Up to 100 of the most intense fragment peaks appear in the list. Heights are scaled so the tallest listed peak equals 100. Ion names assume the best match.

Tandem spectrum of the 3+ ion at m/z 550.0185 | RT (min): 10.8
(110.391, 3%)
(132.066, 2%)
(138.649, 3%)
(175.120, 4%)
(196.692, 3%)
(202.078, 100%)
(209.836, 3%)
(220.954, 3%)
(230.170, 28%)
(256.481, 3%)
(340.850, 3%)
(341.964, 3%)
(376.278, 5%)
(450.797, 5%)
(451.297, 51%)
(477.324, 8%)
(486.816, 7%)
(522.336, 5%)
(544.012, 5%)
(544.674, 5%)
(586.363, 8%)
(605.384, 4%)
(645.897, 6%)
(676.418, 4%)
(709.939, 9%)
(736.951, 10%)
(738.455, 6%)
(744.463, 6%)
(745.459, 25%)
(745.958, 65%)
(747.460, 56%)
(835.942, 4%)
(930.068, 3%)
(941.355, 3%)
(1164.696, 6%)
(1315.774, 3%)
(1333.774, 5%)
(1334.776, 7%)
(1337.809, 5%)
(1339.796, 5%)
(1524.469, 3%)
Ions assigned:
y1 376.278
y2 477.324
y3 605.384
y4 676.418
y5 747.460
y8 2+ 645.897
b4 2+ 451.297
b5 2+ 486.816
b6 2+ 522.336
b7 2+ 586.363
precursor-H2O 3+ 544.012
whole tag 230.170
Possible peptides:
  [TMT6plex]-KK[TMT6plex]ADAAQTK[TMT6plex], probability 75%
  K[TMT6plex]K[TMT6plex]ADAAQTK[TMT6plex], probability 10%
Measured neutral mass: 1647.034 Da

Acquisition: Species sampled: Chryseobacterium sp. P567. The sample: strain: WX1; material: cells; time: 24 h; medium: doxycycline degradation medium. Peptides were generated by digestion with trypsin. MS/MS on Orbitrap Exploris 480, fragmentation by HCD.